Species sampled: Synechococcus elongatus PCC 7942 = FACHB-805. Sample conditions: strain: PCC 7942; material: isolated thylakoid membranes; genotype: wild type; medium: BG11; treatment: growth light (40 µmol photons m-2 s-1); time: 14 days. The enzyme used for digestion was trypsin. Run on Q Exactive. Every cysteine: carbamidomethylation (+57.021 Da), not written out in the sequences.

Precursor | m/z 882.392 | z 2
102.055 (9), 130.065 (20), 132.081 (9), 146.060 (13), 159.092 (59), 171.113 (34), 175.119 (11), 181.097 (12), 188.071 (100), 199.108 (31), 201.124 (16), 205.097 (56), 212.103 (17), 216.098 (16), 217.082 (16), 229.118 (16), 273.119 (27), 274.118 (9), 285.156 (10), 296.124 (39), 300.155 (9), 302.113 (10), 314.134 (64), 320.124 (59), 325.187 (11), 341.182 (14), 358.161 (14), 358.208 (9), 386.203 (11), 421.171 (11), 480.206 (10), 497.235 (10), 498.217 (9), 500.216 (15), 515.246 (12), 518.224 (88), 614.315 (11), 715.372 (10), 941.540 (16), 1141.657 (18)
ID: TNGLEVWTESEPTDW
Confidence: firm
Other candidates: -
Modifications: none; Chemical formula: C78H110N18O29; Explained intensity: 71%; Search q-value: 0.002; Organism: Synechococcus elongatus; Stretches of unproven order: T1-N2, W7-E11
Marked peaks: 102.055 (Imm-E), 159.092 (Imm-W), 171.113 (internal-GL), 181.097 (internal-PT-H2O), 199.108 (internal-PT), 201.124 (internal-EV-CO), 205.097 (y1), 216.098 (b2), 217.082 (internal-ES), 229.118 (internal-EV), 273.119 (b3), 285.156 (internal-NGL), 296.124 (internal-SEP-H2O), 300.155 (internal-GLE), 302.113 (y2-H2O), 314.134 (internal-SEP), 320.124 (y2), 358.208 (a4), 386.203 (b4), 421.171 (y3), 497.235 (b5-H2O), 498.217 (b5-NH3), 500.216 (y4-H2O), 515.246 (b5), 518.224 (y4), 614.315 (b6)